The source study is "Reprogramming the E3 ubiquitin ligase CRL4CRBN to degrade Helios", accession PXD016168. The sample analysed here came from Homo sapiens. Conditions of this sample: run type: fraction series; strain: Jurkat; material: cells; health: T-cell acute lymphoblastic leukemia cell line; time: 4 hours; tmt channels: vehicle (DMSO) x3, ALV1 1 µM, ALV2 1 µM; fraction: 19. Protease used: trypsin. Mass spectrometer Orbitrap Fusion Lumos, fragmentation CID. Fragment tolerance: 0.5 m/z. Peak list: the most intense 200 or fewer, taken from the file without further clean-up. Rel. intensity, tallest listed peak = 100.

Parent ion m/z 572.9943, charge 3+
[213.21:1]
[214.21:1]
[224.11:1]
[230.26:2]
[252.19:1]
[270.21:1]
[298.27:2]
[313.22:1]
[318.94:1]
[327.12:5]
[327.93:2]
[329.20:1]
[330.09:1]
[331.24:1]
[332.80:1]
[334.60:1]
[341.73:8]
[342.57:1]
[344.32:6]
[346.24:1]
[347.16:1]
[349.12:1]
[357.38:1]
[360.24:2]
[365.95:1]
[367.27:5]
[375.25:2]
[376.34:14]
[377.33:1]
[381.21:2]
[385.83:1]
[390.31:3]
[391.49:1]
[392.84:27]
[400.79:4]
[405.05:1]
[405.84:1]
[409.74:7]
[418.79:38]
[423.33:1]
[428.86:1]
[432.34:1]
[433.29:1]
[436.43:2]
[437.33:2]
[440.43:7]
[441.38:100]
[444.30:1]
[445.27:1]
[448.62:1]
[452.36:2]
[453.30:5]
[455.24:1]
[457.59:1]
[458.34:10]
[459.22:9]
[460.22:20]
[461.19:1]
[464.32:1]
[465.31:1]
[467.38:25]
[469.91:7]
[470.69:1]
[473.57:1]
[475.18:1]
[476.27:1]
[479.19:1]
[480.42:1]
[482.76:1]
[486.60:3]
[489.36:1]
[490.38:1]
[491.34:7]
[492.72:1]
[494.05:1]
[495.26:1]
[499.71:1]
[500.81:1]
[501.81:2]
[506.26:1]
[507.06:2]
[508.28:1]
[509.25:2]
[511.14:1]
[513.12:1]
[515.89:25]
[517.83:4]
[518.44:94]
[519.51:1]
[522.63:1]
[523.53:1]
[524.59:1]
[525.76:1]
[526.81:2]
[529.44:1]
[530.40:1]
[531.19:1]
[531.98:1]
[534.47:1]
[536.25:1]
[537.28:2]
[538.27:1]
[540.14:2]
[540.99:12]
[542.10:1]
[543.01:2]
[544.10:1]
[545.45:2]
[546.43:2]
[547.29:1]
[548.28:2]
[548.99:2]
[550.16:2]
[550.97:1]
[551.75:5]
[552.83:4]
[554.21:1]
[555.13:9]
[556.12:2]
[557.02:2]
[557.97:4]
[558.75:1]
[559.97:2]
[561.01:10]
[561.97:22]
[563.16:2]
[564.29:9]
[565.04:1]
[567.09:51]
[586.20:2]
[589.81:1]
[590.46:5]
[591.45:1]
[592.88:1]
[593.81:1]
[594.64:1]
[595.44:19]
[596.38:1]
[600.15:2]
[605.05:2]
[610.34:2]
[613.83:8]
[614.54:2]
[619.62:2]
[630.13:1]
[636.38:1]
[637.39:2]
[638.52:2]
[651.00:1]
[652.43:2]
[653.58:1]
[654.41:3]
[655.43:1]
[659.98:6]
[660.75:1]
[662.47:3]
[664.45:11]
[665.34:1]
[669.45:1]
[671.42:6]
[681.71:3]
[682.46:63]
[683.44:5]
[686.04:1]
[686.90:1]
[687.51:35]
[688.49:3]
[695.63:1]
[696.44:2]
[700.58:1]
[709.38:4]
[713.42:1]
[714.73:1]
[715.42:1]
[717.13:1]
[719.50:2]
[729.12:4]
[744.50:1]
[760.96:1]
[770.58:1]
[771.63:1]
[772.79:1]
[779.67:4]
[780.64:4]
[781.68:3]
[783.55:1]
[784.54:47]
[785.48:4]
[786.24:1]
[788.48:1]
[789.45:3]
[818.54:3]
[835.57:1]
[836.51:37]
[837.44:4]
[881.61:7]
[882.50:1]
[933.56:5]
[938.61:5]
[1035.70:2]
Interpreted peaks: 376.34 (y(1)+ +K[TMT6plex]), 491.34 (y(2)+ +D), 590.46 (y(3)+ +V), 687.51 (y(4)+ +P), 784.54 (y(5)+ +P), 392.84 (y(5)++), 881.61 (y(6)+ +P), 441.38 (y(6)++), 938.61 (y(7)+ +G), 469.91 (y(7)++), 518.44 (y(8)++ +P), 561.97 (y(9)++ +S), 458.34 (b(2)+ +[TMT6plex]-VE), 595.44 (b(3)+ +H), 682.46 (b(4)+ +S), 341.73 (b(4)++), 836.51 (b(6)+ +PG), 418.79 (b(6)++), 933.56 (b(7)+ +P), 467.38 (b(7)++), 515.89 (b(8)++ +P), 564.29 (b(9)++ +P), 671.42 (b(11)++ +VD), 664.45 (b(4)-H2O+), 818.54 (b(6)-H2O+), 567.09 (prec-H2O+++), 377.33 (y(1)+ isotope), 591.45 (y(3)+ isotope), 596.38 (b(3)+ isotope), 665.34 (b(4)-H2O+ isotope), 683.44 (b(4)+ isotope), 688.49 (y(4)+ isotope), 785.48 (y(5)+ isotope), 837.44 (b(6)+ isotope), 882.50 (y(6)+ isotope)
Best hit: [TMT6plex]-VEHSPGPPPVDK[TMT6plex]
Probability: 99%
Also possible: n/a
Mass error: -0.1 ppm | Precursor neutral mass: 1715.961 Da | Stretches of unproven order: V1-E2